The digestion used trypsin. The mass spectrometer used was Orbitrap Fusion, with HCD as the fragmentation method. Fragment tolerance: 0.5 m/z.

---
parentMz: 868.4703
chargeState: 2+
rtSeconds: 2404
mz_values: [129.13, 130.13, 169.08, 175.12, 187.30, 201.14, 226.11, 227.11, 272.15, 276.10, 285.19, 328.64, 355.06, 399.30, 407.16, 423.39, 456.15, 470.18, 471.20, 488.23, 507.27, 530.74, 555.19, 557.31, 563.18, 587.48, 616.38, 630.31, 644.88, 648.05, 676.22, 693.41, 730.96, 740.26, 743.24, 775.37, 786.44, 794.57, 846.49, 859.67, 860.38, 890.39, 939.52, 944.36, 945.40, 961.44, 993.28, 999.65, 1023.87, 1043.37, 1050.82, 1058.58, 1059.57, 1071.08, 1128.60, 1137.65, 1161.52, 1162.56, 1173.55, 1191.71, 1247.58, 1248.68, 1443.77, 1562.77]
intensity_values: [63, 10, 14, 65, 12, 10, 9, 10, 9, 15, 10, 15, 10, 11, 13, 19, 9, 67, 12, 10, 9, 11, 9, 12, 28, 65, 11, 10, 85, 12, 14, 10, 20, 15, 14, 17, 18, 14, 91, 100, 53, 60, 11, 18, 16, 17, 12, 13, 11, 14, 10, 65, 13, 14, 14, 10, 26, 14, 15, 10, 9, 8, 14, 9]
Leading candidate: FKGDDIVDTVTLTRR
Match probability: 99%
Not ruled out: none close
Mods: none
Molecular formula: C75H126N22O25
Mass error: -0.2 ppm
Share of listed intensity explained: 46%
Bonds covered: 7 of 14
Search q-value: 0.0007
Neutral mass: 1734.926 Da
Order not shown by the fragments: F1-K2, G3-D4, T9-R14
Ion assignments: precursor-H2O 2+ 859.67 | y7 846.49 | y11 2+ 644.88 | y1 175.12 | y10 2+ 587.48 | b8 890.39 | precursor-NH3 2+ 860.38 | b5 563.18 | y13 2+ 730.96 | b7 775.37 | y8 961.44 | b2 276.10 | b11-H2O or y10 1173.55 | b6 676.22 | y9 2+ 530.74